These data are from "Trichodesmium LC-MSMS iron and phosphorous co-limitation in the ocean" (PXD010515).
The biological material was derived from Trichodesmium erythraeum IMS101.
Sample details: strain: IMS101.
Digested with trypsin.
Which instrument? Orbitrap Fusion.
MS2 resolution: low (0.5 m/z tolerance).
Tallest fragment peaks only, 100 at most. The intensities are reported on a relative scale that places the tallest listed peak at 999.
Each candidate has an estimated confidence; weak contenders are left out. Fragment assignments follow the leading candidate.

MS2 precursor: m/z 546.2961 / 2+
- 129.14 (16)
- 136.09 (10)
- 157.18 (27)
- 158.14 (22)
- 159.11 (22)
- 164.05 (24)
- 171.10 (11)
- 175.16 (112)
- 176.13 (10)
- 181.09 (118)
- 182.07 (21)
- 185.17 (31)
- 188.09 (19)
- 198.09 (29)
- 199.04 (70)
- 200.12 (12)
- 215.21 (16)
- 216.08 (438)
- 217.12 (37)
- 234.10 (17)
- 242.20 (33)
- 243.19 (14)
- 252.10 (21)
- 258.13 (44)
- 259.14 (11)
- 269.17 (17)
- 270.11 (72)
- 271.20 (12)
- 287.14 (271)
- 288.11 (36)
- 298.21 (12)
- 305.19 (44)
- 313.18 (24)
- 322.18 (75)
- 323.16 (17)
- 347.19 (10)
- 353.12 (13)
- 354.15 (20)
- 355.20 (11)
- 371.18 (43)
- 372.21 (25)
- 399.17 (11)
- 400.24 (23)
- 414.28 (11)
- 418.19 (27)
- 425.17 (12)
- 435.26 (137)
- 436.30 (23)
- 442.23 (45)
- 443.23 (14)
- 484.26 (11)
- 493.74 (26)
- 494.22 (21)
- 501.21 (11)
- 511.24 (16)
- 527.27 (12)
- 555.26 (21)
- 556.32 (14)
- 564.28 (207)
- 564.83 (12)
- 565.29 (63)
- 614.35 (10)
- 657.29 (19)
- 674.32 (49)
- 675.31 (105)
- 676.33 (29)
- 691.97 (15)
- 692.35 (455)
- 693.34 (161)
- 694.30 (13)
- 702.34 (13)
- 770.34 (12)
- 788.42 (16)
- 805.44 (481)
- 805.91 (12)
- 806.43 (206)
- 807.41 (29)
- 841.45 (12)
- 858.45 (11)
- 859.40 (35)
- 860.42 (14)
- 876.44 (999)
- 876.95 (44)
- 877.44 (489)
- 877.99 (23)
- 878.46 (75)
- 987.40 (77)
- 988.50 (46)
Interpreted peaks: 157.18 = y1-H2O; 175.16 = y1; 198.09 = b2-H2O; 199.04 = b2-NH3; 216.08 = b2; 270.11 = b3-NH3; 287.14 = b3; 305.19 = y2-NH3; 322.18 = y2; 400.24 = b4; 418.19 = y3-NH3; 435.26 = y3; 436.30 = y3 M+1; 564.28 = y4; 674.32 = y5-H2O; 675.31 = y5-NH3; 676.33 = y5-NH3 M+1; 692.35 = y5; 693.34 = y5 M+1; 805.44 = y6; 859.40 = y7-NH3; 860.42 = y7-NH3 M+1; 876.44 = y7
Best hit: SQALQELFR
Estimated confidence: 99%
Mass error: +0.5 ppm; Intensity explained: 64%; Backbone bonds with an ion: 7 of 8; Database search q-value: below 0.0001; Protein match: AMP-dependent synthetase and ligase (Tery_1829, Q114I9); Protein's organism: Trichodesmium erythraeum; Neutral mass: 1090.578 Da